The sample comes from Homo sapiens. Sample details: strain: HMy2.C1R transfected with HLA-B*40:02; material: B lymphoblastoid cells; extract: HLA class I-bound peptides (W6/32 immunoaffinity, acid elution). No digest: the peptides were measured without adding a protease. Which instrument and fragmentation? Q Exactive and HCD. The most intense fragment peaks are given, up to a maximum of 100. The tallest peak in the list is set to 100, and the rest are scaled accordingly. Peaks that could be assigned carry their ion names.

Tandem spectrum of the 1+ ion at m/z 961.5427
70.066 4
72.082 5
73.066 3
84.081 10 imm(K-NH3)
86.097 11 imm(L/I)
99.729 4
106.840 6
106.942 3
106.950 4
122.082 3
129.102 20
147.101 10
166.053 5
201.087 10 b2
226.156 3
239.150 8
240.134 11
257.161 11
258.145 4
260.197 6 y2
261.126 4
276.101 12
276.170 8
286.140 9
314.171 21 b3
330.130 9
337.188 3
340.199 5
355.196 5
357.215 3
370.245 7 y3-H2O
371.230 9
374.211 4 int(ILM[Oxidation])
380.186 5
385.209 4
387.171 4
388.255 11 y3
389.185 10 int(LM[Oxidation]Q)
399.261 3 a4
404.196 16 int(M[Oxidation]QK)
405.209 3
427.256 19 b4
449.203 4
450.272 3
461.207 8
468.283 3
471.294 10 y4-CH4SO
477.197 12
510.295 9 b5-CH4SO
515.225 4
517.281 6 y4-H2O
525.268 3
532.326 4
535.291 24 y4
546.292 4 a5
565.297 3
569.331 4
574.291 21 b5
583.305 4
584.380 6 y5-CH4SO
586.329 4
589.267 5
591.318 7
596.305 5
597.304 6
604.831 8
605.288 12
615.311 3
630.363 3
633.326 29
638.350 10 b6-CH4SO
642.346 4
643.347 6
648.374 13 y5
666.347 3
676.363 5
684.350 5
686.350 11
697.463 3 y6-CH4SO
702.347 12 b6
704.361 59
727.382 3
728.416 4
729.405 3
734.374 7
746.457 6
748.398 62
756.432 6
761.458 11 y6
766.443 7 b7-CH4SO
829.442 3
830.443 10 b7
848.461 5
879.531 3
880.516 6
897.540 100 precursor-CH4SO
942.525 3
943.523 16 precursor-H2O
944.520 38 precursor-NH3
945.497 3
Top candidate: AEILM[Oxidation]QKL (confidence 0.99)
Modified residues: oxidation on M5
Calculated mass: 960.5314 Da
Backbone bonds with an ion: 6 of 7
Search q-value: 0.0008
Neutral mass: 960.535 Da
Likely co-fragmented peptide: VETPGVTIM[Oxidation], 1+, precursor 962.49. Ions: y1 166.053, y3 380.186, b6 583.305, y6 633.326, y7 734.374